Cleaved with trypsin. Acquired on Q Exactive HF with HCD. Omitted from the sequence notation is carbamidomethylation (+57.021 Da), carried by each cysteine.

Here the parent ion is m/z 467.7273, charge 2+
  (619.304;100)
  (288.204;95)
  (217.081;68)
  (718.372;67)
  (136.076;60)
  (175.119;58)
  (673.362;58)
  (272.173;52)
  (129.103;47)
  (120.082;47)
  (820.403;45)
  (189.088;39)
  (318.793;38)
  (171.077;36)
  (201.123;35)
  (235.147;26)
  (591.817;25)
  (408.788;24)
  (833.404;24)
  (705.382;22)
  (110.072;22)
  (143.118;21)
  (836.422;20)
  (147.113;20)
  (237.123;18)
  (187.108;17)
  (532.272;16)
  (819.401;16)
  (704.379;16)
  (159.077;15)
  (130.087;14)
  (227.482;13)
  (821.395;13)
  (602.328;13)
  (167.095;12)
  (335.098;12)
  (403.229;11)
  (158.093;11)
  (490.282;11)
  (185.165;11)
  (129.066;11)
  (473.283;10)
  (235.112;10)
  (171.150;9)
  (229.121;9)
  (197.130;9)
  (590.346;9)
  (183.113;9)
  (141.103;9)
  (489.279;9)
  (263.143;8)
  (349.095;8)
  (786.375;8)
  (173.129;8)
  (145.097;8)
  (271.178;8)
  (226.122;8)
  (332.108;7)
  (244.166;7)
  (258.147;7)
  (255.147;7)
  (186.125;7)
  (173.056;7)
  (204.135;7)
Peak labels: 175.119 [y1 +R], 288.204 [y2 +L], 403.229 [y3 +D], 532.272 [y4 +E], 619.304 [y5 +S], 718.372 [y6 +V], 833.404 [y7 +D], 217.081 [b2 +TD], 158.093 [y1-NH3], 271.178 [y2-NH3], 189.088 [a2], 332.108 [internal SED]
Matches:
1. TDVSEDLR (prob. 0.99)
Mods: none | Molecular formula: C37H63N11O17 | Bonds covered: 7 of 7 | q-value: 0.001 | Observed mass: 933.440 Da | Stretches of unproven order: none